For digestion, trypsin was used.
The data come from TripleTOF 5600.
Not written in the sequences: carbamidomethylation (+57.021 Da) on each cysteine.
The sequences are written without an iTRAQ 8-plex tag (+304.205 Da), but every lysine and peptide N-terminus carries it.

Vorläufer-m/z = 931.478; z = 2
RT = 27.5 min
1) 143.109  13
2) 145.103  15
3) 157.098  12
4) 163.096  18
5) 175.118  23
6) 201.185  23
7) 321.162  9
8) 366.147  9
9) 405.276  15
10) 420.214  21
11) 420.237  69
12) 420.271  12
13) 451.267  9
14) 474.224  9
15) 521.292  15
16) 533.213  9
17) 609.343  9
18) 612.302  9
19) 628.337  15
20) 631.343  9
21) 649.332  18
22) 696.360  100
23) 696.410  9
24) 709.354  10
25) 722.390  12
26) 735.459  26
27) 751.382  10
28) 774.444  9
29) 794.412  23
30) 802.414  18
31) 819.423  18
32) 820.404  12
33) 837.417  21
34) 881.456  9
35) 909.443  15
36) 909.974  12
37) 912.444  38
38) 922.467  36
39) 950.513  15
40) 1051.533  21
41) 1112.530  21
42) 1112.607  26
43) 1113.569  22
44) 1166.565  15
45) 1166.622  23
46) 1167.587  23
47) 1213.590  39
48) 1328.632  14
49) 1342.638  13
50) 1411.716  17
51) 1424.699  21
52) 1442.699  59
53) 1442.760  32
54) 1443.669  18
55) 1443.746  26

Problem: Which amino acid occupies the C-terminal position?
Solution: Arginine (R)

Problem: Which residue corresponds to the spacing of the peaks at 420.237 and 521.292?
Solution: Gap of 101.055 observed, consistent with residue mass 101.048 for threonine (T).

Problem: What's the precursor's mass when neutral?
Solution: Applying (m/z − 1.00728) × 2 yields 1860.941 Da.

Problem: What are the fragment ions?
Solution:
y1	175.118
y3	451.267
y5	609.343
y6	696.360
y8	912.444
y10	1112.530
y11	1213.590
y13	1442.699
b1	420.237
b2	521.292
b3	649.332
b5	837.417
b6	950.513
b7	1051.533
b8	1166.565
y2-NH3	321.162
y13-H2O	1424.699
b3-H2O	631.343
b5-H2O	819.423
b5-NH3	820.404
precursor-H2O(2+)	922.467

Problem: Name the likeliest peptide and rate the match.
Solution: {"DTQTSITDSSALYR": "99%"}

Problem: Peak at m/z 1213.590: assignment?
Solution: What appears at m/z 1213.590 is y11, namely the last 11 residues (TSITDSSALYR), charge 1+.

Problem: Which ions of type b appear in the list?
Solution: b1, b2, b3, b5, b6, b7 and b8.

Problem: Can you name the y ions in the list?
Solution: y1, y3, y5, y6, y8, y10, y11 and y13.